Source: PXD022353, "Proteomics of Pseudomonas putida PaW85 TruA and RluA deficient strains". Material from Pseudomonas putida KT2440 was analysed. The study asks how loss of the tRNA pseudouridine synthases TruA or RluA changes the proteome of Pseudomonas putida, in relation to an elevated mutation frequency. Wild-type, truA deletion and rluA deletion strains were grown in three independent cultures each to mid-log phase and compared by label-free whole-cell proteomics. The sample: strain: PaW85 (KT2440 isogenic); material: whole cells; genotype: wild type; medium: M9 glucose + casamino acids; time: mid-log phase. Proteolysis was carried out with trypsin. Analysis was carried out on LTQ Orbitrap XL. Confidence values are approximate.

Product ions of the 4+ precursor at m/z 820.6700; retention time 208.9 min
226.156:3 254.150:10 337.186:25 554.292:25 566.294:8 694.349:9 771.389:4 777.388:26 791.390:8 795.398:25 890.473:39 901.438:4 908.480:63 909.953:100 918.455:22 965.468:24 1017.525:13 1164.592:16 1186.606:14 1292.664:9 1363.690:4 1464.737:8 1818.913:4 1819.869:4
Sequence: SLHDLQTLPGVTAQPDAATAQFVFNHTMLR
Probability: 0.90
Calculated mass: 3278.6506 Da
Precursor error: +0.1 ppm
Explained intensity: 89%
Bond coverage: 12 of 29
From protein: Lactoylglutathione lyase (gloA, Q88GF8)
Peak assignments:
771.389	y6
918.455	y7
1017.525	y8
1164.592	y9
1292.664	y10
1363.690	y11
1464.737	y12
909.953	y16 2+
791.390	y22 3+
566.294	b5
694.349	b6
795.398	b7
908.480	b8
901.438	y7-NH3
965.468	y17-NH3 2+
777.388	b7-H2O
890.473	b8-H2O
254.150	int PGV
554.292	int PGVTAQ